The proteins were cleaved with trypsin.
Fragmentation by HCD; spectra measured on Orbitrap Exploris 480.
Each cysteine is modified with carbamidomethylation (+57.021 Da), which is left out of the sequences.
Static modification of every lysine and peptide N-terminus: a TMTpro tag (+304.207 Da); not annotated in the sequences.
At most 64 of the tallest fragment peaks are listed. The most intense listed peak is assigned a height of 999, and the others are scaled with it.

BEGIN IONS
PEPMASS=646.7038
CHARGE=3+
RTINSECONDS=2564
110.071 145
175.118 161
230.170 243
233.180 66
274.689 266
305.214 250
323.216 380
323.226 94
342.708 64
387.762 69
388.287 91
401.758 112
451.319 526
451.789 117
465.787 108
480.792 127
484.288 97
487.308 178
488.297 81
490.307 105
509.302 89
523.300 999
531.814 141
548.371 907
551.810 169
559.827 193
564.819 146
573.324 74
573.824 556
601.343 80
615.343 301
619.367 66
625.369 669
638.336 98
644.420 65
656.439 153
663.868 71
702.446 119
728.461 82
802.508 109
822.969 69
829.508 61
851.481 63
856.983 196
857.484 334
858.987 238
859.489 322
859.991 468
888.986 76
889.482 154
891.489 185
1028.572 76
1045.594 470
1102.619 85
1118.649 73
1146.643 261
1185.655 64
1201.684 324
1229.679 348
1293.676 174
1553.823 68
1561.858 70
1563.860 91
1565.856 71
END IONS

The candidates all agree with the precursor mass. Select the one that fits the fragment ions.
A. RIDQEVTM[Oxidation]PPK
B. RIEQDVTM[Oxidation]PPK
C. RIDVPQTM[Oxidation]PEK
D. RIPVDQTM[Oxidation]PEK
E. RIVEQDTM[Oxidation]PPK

E fits best. In terms of matched b and y ions, the counts are 9 for A, 9 for B, 1 for C, 1 for D and 12 for E.

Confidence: secure, 99%
Marked peaks: 274.689: y2++; 305.214: cleaved tag; 323.216: y3++; 401.758: b4++; 451.319: y1; 465.787: b5++; 523.300: b6++; 548.371: y2; 564.819: b7-H2O++; 573.824: b7++; 625.369: precursor-CH4SO+++; 638.336: b8-H2O++; 656.439: b3-NH3; 728.461: y4-CH4SO; 802.508: b4; 829.508: y5-CH4SO; 1028.572: b6-NH3; 1045.594: b6; 1118.649: a7; 1146.643: b7; 1229.679: b8-CH4SO; 1293.676: b8